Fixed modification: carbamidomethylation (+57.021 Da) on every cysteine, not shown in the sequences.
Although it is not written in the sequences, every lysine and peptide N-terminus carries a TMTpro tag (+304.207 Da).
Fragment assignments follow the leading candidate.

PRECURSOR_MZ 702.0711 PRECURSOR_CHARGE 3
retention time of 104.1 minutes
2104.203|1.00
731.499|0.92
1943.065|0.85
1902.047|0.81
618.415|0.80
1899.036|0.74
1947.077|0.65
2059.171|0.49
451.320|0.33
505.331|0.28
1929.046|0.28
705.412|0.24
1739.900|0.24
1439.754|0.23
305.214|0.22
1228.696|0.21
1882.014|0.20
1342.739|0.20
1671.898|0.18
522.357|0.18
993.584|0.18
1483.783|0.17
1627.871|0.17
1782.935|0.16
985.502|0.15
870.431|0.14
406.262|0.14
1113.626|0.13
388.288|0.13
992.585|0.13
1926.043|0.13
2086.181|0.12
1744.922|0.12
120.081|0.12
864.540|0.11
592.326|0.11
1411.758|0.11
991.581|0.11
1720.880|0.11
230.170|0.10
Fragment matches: none made
Ranked matches: no peptide assigned
Precursor neutral mass: 2103.191 Da

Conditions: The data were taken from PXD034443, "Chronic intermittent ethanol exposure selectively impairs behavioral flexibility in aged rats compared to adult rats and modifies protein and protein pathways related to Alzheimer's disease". Sample organism: Rattus norvegicus. Conditions of this sample: material: hippocampus; time: aged (70 weeks old at start); tmt mix: ethanol gavage and water gavage rats; fraction: 2. Protease: trypsin. For these measurements the instrument was Q Exactive HF.